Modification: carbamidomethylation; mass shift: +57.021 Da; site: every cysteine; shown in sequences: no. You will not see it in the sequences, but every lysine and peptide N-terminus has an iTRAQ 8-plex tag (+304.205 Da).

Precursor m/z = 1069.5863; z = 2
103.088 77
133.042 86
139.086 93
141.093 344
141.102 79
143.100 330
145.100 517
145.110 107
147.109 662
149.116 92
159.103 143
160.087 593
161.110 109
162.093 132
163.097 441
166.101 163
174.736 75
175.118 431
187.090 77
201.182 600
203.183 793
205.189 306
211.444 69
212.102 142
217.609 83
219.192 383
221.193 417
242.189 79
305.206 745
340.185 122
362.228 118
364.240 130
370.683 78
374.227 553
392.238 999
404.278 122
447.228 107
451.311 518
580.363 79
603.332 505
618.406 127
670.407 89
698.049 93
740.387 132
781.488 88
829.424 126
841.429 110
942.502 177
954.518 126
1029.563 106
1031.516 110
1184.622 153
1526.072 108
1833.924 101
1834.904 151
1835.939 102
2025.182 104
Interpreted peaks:
451.311,y(1)
580.363,y(2)
740.387,y(3)
841.429,y(4)
954.518,y(5)
392.238,b(1)
603.332,b(3)
829.424,b(5)
942.502,b(6)
1184.622,b(8)
364.240,a(1)
340.185,PEL internal
133.042,Imm-C(cam)
305.206,whole tag
Proposed sequence: SPNPELLELTCEK [99%]
Elemental formula: C79[13C]14H156N22[15N]2O30S; Calculated monoisotopic mass: 2137.1550 Da; Explained intensity: 30%; Bonds covered: 9 of 12; Measured neutral mass: 2137.158 Da; Residues the ladder does not order: P2-N3, P4-E5, L7-E8

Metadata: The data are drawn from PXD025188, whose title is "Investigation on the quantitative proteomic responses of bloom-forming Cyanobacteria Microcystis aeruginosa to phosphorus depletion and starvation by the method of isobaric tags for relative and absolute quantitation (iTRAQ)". Derived from Microcystis aeruginosa. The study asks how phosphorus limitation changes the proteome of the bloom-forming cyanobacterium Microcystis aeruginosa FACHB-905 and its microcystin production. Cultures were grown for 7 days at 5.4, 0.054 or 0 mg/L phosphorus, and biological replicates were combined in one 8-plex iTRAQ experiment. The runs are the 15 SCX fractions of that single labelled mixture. Sample details: strain: FACHB-905; material: cells; medium: BG-11 with varied phosphorus; time: 7 days; mixed conditions: phosphorus 5.4 mg/L (2 replicates), 0.054 mg/L (3 replicates), 0 mg/L (3 replicates); fraction: SCX fraction 10. Digest: trypsin. For these measurements the instrument was Q Exactive HF and fragmentation was done by HCD.